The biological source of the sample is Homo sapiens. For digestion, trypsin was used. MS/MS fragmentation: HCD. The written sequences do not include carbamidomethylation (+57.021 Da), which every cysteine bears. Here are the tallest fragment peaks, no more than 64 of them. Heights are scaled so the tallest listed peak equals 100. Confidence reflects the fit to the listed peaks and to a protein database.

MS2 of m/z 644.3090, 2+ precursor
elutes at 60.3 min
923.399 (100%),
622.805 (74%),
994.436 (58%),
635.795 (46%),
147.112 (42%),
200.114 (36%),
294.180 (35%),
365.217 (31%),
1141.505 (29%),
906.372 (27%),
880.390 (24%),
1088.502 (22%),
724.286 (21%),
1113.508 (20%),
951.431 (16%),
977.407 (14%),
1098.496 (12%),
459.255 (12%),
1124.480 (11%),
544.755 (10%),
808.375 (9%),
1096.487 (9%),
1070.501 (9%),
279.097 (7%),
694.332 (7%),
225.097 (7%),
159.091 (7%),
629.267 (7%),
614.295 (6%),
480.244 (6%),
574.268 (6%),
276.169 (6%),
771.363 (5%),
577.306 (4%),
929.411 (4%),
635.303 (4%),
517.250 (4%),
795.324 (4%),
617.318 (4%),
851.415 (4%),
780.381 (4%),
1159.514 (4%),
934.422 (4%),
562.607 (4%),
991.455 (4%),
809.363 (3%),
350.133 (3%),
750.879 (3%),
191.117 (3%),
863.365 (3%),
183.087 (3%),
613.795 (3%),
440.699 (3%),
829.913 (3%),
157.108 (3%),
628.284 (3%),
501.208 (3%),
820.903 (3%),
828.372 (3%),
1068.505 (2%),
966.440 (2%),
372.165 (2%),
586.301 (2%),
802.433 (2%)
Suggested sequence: (+43.01)-RPGYGAYDAFK (prob. 99%)
Error: -0.7 ppm; Intensity explained: 67%; Taxon: Homo sapiens; Precursor neutral mass: 1286.603 Da
Peaks accounted for:
923.399 (100%) b8+,
622.805 (74%) none,
994.436 (58%) b9+,
635.795 (46%) p-NH3++,
147.112 (42%) y1+,
200.114 (36%) b1+,
294.180 (35%) y2+,
365.217 (31%) y3+,
1141.505 (29%) b10+,
906.372 (27%) b8-NH3+,
880.390 (24%) none,
1088.502 (22%) y10+,
724.286 (21%) none,
1113.508 (20%) a10+,
951.431 (16%) none,
977.407 (14%) b9-NH3+,
1098.496 (12%) none,
459.255 (12%) none,
1124.480 (11%) b10-NH3+,
544.755 (10%) y10++,
808.375 (9%) b7+,
1096.487 (9%) none,
1070.501 (9%) y10-H2O+,
279.097 (7%) int(YD),
694.332 (7%) none,
225.097 (7%) none,
159.091 (7%) none,
629.267 (7%) none,
614.295 (6%) none,
480.244 (6%) y4+,
574.268 (6%) b5+,
276.169 (6%) y2-H2O+,
771.363 (5%) y7+,
577.306 (4%) none,
929.411 (4%) none,
635.303 (4%) p-H2O++,
517.250 (4%) b4+,
795.324 (4%) none,
617.318 (4%) none,
851.415 (4%) none,
780.381 (4%) a7+,
1159.514 (4%) none,
934.422 (4%) y8+,
562.607 (4%) none,
991.455 (4%) y9+,
809.363 (3%) none,
350.133 (3%) int(AYD),
750.879 (3%) none,
191.117 (3%) none,
863.365 (3%) none,
183.087 (3%) none,
613.795 (3%) none,
440.699 (3%) none,
829.913 (3%) none,
157.108 (3%) none,
628.284 (3%) b6-NH3+,
501.208 (3%) none,
820.903 (3%) none,
828.372 (3%) none,
1068.505 (2%) none,
966.440 (2%) a9+,
372.165 (2%) none,
586.301 (2%) none,
802.433 (2%) none